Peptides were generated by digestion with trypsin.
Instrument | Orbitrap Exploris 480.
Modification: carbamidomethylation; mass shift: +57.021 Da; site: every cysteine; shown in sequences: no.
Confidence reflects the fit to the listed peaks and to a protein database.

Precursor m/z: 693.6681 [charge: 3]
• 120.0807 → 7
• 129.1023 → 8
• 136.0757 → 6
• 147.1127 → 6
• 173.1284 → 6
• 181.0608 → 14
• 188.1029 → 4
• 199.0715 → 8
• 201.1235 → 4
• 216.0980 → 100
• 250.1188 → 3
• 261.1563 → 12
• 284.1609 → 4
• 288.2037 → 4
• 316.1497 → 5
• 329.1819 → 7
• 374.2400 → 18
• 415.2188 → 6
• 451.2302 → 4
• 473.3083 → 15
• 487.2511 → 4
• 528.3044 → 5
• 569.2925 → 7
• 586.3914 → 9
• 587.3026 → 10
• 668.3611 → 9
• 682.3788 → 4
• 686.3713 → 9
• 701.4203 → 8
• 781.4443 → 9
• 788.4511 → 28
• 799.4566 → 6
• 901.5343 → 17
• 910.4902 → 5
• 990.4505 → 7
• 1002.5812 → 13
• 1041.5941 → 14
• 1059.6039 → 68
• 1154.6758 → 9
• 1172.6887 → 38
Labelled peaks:
| m/z | ion |
|---|---|
| 288.2037 | y2 |
| 990.4505 | y17 2+ |
| 201.1235 | b2 |
| 569.2925 | b6 |
| 173.1284 | a2 |
| 120.0807 | F immonium |
| 136.0757 | Y immonium |
Call: VTAEAPHSEMFEYAIDLR
Estimated confidence: tentative, 60%
Measured neutral mass: 2077.982 Da